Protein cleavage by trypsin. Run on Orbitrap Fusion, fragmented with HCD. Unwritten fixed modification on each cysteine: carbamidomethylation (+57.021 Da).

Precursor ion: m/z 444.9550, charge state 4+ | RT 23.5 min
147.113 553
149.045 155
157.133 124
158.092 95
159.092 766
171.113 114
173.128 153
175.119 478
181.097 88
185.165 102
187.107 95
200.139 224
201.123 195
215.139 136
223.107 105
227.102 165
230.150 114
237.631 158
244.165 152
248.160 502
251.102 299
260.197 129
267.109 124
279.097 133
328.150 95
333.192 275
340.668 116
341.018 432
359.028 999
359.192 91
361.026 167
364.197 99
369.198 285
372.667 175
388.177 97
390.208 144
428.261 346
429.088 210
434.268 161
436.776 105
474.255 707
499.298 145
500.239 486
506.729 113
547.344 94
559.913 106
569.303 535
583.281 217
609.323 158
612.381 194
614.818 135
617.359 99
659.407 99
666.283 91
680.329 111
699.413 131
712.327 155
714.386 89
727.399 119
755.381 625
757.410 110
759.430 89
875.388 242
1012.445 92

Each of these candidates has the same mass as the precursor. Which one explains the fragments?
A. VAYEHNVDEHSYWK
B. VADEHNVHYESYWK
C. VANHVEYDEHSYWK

VADEHNVHYESYWK, option B. The matched b and y ions number 5 for A, 10 for B and 5 for C.

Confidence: 0.99
What each peak is: immonium W at 159.092 | y1 at 147.113 | y2 at 333.192 | y6 at 875.388 | y4 at 583.281 | y5 at 712.327 | b2 at 171.113 | y7²⁺ at 506.729 | y13³⁺ at 559.913 | y7 at 1012.445 | b6 at 666.283